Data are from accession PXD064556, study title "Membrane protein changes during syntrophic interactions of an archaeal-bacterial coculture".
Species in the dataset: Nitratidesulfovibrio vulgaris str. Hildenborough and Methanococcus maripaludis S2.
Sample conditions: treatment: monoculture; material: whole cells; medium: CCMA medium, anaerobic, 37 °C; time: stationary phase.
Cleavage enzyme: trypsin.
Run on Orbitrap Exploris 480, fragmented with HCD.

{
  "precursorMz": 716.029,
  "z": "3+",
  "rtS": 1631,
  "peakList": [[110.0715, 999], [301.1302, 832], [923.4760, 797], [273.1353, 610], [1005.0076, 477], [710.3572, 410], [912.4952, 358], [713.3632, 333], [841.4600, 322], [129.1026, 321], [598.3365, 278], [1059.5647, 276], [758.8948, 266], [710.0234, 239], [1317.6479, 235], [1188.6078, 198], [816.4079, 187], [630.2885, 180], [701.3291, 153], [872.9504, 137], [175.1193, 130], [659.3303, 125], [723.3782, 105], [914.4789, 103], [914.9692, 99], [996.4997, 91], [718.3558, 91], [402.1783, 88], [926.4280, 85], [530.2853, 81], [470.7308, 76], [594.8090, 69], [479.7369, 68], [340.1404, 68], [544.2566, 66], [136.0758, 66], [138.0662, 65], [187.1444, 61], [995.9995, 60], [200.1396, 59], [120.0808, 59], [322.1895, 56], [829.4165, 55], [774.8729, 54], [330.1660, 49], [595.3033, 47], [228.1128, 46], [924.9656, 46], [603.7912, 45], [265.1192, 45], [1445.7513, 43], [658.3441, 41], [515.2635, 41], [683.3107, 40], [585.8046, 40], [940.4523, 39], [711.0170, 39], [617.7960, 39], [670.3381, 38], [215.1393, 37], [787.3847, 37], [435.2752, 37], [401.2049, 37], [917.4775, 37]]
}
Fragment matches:
110.0715: imm(H)
120.0808: imm(F)
136.0758: imm(Y)
175.1193: y1
187.1444: int(TI-28)
200.1396: int(AK)
215.1393: int(TI)
265.1192: int(YT)
273.1353: a2
301.1302: b2
322.1895: y2
330.1660: int(TID)
401.2049: int(TIDA)
402.1783: b3
435.2752: y3
470.7308: b8-18^2+
479.7369: b8^2+
515.2635: b4
530.2853: y8^2+
544.2566: b9^2+
585.8046: y9-18^2+
594.8090: y9^2+
598.3365: y4
617.7960: b10^2+
630.2885: b5
659.3303: y10^2+
670.3381: y16^3+
683.3107: b6-18
701.3291: b6
710.0234: prec-18^3+
710.3572: prec-17^3+
713.3632: y5
723.3782: y11^2+
758.8948: y12^2+
774.8729: b13^2+
816.4079: y13^2+
829.4165: b7
841.4600: y6
872.9504: y14^2+
912.4952: y7
914.9692: y15-17^2+
923.4760: y15^2+
940.4523: b8-18
995.9995: y16-18^2+
996.4997: y16-17^2+
1005.0076: y16^2+
1059.5647: y8
1188.6078: y9
1317.6479: y10
1445.7513: y11
Likeliest peptide: HYTIDAKEEFAKDYIFR (99%)
Intensity explained: 90% | Cleavages seen: 16 of 16 | From protein: Argininosuccinate synthase (argG, P61527) | Taxon: Methanococcus maripaludis | Order taken from the database: none